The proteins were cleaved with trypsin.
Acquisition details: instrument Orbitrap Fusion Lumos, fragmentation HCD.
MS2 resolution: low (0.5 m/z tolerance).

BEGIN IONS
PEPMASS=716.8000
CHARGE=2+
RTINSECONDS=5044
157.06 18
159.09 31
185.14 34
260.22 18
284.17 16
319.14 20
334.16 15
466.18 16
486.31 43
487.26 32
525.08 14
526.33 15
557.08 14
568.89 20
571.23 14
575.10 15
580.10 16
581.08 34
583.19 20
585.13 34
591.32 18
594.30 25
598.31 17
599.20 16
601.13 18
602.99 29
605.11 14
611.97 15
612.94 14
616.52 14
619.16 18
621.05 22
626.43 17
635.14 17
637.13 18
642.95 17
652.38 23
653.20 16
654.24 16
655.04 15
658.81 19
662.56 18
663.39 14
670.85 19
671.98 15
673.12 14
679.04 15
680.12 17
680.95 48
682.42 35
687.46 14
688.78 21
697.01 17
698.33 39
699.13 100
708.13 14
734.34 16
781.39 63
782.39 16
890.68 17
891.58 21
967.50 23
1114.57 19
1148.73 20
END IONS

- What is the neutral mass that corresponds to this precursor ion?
  Using (m/z − 1.00728) × 2, the mass is 1431.585 Da.

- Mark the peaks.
  319.14 = y2 +NW, 466.18 = y3 +M[Oxidation], 652.38 = y4 +W, 526.33 = b5, 583.19 = b6 +G, 682.42 = b7 +V, 781.39 = b8 +V, 967.50 = b9 +W, 1114.57 = b10 +M[Oxidation], 734.34 = y5-NH3, 708.13 = parent-H2O²⁺, 159.09 = imm. W, 782.39 = b8 iso1

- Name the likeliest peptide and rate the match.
  HGTDDGVVWM[Oxidation]NW (confident, 98%)

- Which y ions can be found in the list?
  y2, y3 and y4.

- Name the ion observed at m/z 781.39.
  mz=781.39; ion=b8; description=the first 8 residues (HGTDDGVV), charge 1+